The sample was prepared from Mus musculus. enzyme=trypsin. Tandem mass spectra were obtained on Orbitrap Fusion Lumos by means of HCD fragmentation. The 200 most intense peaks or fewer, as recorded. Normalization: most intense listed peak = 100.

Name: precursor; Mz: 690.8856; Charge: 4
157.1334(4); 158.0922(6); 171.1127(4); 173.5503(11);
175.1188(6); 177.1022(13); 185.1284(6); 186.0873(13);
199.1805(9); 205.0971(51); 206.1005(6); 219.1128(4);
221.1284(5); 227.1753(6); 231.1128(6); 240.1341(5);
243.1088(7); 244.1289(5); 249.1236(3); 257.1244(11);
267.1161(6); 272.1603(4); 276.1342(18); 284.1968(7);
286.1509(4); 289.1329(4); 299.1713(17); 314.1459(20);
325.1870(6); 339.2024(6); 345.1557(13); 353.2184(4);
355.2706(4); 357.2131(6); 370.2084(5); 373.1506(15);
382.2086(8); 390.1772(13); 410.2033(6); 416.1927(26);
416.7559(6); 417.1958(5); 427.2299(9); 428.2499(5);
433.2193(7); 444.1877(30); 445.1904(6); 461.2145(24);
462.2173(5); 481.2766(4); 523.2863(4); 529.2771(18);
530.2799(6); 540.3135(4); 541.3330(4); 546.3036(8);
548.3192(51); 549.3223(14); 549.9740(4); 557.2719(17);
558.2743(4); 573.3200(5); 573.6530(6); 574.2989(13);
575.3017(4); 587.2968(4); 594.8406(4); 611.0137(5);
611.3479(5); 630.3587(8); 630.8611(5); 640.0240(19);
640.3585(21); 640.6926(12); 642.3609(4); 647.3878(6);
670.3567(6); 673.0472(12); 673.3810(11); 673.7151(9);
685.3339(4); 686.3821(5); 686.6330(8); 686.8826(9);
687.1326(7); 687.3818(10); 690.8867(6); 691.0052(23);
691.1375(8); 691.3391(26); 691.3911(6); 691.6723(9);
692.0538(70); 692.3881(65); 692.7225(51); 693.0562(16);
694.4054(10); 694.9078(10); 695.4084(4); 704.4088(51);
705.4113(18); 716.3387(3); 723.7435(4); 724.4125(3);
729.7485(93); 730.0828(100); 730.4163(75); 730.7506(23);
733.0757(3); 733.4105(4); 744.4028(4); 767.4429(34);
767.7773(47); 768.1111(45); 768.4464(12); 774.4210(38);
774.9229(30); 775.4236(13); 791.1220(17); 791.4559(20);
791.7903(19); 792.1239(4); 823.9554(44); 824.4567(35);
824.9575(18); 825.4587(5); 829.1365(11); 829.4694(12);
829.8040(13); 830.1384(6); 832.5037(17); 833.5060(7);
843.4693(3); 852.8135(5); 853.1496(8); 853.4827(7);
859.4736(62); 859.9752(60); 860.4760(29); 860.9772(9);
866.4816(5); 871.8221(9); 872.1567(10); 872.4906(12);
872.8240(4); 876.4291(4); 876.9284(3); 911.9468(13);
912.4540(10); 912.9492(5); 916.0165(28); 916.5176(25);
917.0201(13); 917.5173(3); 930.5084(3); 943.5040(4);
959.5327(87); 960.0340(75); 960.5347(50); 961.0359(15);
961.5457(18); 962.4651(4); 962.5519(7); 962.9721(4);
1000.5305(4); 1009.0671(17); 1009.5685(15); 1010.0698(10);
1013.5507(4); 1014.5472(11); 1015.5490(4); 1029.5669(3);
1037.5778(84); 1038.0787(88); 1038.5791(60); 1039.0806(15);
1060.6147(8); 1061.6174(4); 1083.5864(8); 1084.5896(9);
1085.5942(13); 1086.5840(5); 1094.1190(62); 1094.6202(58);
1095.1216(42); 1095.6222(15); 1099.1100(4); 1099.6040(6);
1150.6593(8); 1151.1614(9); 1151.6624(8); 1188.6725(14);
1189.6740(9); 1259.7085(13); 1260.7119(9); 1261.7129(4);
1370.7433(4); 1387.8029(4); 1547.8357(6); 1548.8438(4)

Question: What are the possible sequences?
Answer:
  FGANAILGVSLAVC(cam)KAGAVEKGVPLYR | very strong, 99%

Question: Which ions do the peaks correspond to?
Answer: 157.1334 [int(AI-CO)]; 158.0922 [y1-NH3]; 171.1127 [int(LG)]; 175.1188 [y1]; 177.1022 [a2]; 185.1284 [int(AI)]; 186.0873 [int(AN)]; 199.1805 [int(IL-CO)]; 205.0971 [b2]; 206.1005 [b2 iso1]; 227.1753 [int(IL)]; 243.1088 [int(GAN)]; 244.1289 [int(GVS)]; 257.1244 [int(ANA)]; 272.1603 [int(SLA)]; 276.1342 [b3]; 284.1968 [int(ILG)]; 289.1329 [int(C(cam)K)]; 299.1713 [int(NAI)]; 314.1459 [int(GANA)]; 339.2024 [int(VEK-H2O)]; 357.2131 [int(VEK)]; 370.2084 [int(ANAI)]; 373.1506 [b4-NH3]; 390.1772 [b4]; 416.7559 [y7++]; 428.2499 [int(AVEK)]; 433.2193 [a5]; 444.1877 [b5-NH3]; 445.1904 [b5-NH3 iso1]; 461.2145 [b5]; 462.2173 [b5 iso1]; 481.2766 [y8++]; 546.3036 [a6]; 548.3192 [y4]; 549.3223 [y4 iso1]; 557.2719 [b6-NH3]; 558.2743 [b6-NH3 iso1]; 573.3200 [y16+++]; 573.6530 [y16+++ iso1]; 574.2989 [b6]; 575.3017 [b6 iso1]; 594.8406 [y11++]; 611.0137 [y17+++]; 611.3479 [y17+++ iso1]; 630.3587 [y12++]; 630.8611 [y12++ iso1]; 640.0240 [y18+++]; 640.3585 [y18+++ iso1]; 640.6926 [y18+++ iso2]; 647.3878 [y5]; 670.3567 [b7-NH3]; 673.0472 [y19+++]; 673.3810 [y19+++ iso1]; 673.7151 [y19+++ iso2]; 686.3821 [b21+++]; 686.6330 [parent-NH3++++]; 686.8826 [parent-NH3++++ iso1]; 687.1326 [parent-NH3++++ iso2]; 687.3818 [b7]; 690.8867 [parent++++]; 691.1375 [parent++++ iso1]; 691.3911 [parent++++ iso2]; 694.4054 [y13++]; 694.9078 [y13++ iso1]; 695.4084 [y13++ iso2]; 704.4088 [y6]; 705.4113 [y6 iso1]; 729.7485 [y21+++]; 730.0828 [y21+++ iso1]; 730.4163 [y21+++ iso2]; 730.7506 [y21+++ iso3]; 744.4028 [b8]; 767.4429 [y22+++]; 767.7773 [y22+++ iso1]; 768.1111 [y22+++ iso2]; 768.4464 [y22+++ iso3]; 774.4210 [y14++]; 774.9229 [y14++ iso1]; 775.4236 [y14++ iso2]; 791.1220 [y23+++]; 791.4559 [y23+++ iso1]; 791.7903 [y23+++ iso2]; 792.1239 [y23+++ iso3]; 823.9554 [y15++]; 824.4567 [y15++ iso1]; 824.9575 [y15++ iso2]; 825.4587 [y15++ iso3]; 829.1365 [y24+++]; 829.4694 [y24+++ iso1]; 829.8040 [y24+++ iso2]; 830.1384 [y24+++ iso3]; 832.5037 [y7]; 833.5060 [y7 iso1]; 843.4693 [b9]; 852.8135 [y25+++]; 853.1496 [y25+++ iso1]; 853.4827 [y25+++ iso2]; 859.4736 [y16++]; 859.9752 [y16++ iso1]; 860.4760 [y16++ iso2]; 860.9772 [y16++ iso3]; 871.8221 [y26+++]; 872.1567 [y26+++ iso1]; 872.4906 [y26+++ iso2]; 872.8240 [y26+++ iso3]; 916.0165 [y17++]; 916.5176 [y17++ iso1]; 917.0201 [y17++ iso2]; 917.5173 [y17++ iso3]; 930.5084 [b10]; 959.5327 [y18++]; 960.0340 [y18++ iso1]; 960.5347 [y18++ iso2]; 961.0359 [y18++ iso3]; 1009.0671 [y19++]; 1009.5685 [y19++ iso1]; 1010.0698 [y19++ iso2]; 1037.5778 [y20++]; 1038.0787 [y20++ iso1]; 1038.5791 [y20++ iso2]; 1039.0806 [y20++ iso3]; 1060.6147 [y9]; 1061.6174 [y9 iso1]; 1094.1190 [y21++]; 1094.6202 [y21++ iso1]; 1095.1216 [y21++ iso2]; 1095.6222 [y21++ iso3]; 1150.6593 [y22++]; 1151.1614 [y22++ iso1]; 1151.6624 [y22++ iso2]; 1188.6725 [y11]; 1189.6740 [y11 iso1]; 1259.7085 [y12]; 1260.7119 [y12 iso1]; 1261.7129 [y12 iso2]; 1387.8029 [y13]; 1547.8357 [y14]; 1548.8438 [y14 iso1]

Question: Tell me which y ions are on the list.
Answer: y1, y4, y5, y6, y7, y8, y9, y11, y12, y13, y14, y15, y16, y17, y18, y19, y20, y21, y22, y23, y24, y25 and y26.

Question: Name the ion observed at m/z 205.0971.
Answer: The ion b2 accounts for m/z 205.0971: the first 2 residues (FG), charge 1+.